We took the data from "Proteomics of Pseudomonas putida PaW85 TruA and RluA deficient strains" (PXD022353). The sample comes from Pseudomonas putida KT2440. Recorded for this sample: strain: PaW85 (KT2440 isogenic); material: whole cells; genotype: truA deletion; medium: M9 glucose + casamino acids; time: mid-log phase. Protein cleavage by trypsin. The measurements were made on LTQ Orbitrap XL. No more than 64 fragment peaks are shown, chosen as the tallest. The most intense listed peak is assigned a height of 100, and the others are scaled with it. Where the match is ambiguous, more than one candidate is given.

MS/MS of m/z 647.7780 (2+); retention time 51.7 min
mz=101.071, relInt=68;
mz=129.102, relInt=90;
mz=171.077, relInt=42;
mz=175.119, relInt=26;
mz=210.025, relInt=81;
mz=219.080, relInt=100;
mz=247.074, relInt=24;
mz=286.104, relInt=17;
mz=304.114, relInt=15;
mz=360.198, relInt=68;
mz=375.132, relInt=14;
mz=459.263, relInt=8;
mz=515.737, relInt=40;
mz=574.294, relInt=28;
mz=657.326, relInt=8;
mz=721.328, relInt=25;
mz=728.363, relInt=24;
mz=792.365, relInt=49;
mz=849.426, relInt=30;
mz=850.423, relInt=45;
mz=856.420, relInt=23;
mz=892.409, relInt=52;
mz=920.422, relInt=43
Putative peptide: DMQQAM[Oxidation]DVANR - confident
Chemical formula: C49H83N17O20S2; Calculated monoisotopic mass: 1293.5442 Da; Explained intensity: 60%; Taxon: Pseudomonas putida; Measured neutral mass: 1293.541 Da; Residues the ladder does not order: D1-M2, A9-N10
Annotation:
- y(1), 175.119
- y(3), 360.198
- y(4), 459.263
- y(5), 574.294
- y(6), 721.328
- y(7), 792.365
- y(8), 920.422
- b(2), 247.074
- b(3), 375.132
- y(6)-CH4SO, 657.326
- y(7)-CH4SO, 728.363
- y(8)-CH4SO, 856.420
- y(9)-H2O 2+, 515.737
- a(2), 219.080
- Q immonium, 101.071